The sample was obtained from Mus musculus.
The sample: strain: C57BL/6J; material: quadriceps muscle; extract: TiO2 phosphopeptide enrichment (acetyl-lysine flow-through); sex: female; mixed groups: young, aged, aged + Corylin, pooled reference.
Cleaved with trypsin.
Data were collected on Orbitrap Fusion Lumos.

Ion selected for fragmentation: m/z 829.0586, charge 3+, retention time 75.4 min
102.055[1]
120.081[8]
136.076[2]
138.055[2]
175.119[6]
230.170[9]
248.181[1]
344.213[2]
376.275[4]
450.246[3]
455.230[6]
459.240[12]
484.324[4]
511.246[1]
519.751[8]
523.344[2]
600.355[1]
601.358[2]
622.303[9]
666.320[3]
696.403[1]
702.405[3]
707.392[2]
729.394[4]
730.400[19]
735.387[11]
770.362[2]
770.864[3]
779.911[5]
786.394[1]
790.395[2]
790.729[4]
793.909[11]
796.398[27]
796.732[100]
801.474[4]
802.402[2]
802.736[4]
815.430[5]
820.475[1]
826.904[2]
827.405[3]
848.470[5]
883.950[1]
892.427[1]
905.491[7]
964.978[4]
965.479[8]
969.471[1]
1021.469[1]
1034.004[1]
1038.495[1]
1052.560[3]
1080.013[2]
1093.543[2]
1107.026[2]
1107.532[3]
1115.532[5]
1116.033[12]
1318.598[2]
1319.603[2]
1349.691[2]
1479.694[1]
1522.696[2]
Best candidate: [+229.1629]-NDYLLGFLS[+79.9663]DESRSEQFR
Confidence: 99%
Formula: C103[13C]4H163N27[15N]O38P
Theoretical neutral mass: 2484.1525 Da
Matched intensity: 41%
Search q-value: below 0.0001
Protein match: Secreted phosphoprotein 24 (Spp2, Q8K1I3)
Protein's organism: Mus musculus
Precursor neutral mass: 2484.154 Da
Marked peaks:
- 102.06: Imm-E
- 120.08: Imm-F
- 136.08: Imm-Y
- 175.12: y1
- 230.17: tag ion
- 344.21: b1
- 450.25: y3
- 455.23: y7²⁺
- 459.24: b2
- 519.75: y8²⁺
- 622.30: b3
- 666.32: y5
- 707.39: a4
- 735.39: b4
- 770.36: y13-H3PO4²⁺
- 770.86: y13-H3PO4²⁺ isotope
- 796.40: p-H3PO4³⁺
- 820.48: a5
- 826.90: y14-H3PO4²⁺
- 827.41: y14-H3PO4²⁺ isotope
- 848.47: b5
- 892.43: y7-NH3
- 905.49: b6
- 964.98: y16-H3PO4²⁺
- 965.48: y16-H3PO4²⁺ isotope
- 969.47: b15-H3PO4²⁺
- 1021.47: y8-NH3
- 1038.50: y8
- 1052.56: b7
- 1349.69: b10-H3PO4